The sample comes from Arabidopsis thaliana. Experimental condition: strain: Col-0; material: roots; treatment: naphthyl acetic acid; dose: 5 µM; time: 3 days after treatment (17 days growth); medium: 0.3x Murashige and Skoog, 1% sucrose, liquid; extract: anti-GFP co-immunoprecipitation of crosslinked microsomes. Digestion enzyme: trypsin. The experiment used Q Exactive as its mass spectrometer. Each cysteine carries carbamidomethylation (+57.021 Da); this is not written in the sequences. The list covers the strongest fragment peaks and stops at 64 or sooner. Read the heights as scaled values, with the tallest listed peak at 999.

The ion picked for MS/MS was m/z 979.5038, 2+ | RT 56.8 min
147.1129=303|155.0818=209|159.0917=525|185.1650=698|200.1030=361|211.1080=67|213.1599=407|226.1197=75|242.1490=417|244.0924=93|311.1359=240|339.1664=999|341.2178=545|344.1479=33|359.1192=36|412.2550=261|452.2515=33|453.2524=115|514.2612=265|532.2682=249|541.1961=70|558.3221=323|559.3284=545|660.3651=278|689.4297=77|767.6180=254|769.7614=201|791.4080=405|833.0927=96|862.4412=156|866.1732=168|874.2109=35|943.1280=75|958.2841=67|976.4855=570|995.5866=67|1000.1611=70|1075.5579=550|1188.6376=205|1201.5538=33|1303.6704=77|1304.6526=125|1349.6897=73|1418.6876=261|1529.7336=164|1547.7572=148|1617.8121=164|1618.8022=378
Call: VLQAQDDIVNAMKDQAAK, confident
Mods: none | Calculated monoisotopic mass: 1956.9939 Da | Mass error: -0.4 ppm | Matched intensity: 54% | Bonds covered: 13 of 17 | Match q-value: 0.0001 | Order not fixed by the main ion series: V1-L2, D14-A17
Ion assignments: 147.1129 [y1]; 185.1650 [a2]; 200.1030 [internal-QA]; 213.1599 [b2]; 242.1490 [internal-LQ]; 244.0924 [internal-QD]; 341.2178 [b3]; 359.1192 [internal-QDD]; 412.2550 [b4]; 514.2612 [y5-H2O]; 532.2682 [y5]; 660.3651 [y6]; 791.4080 [y7]; 862.4412 [y8]; 976.4855 [y9]; 1075.5579 [y10]; 1188.6376 [y11]; 1303.6704 [y12]; 1418.6876 [y13]; 1529.7336 [y14-NH3]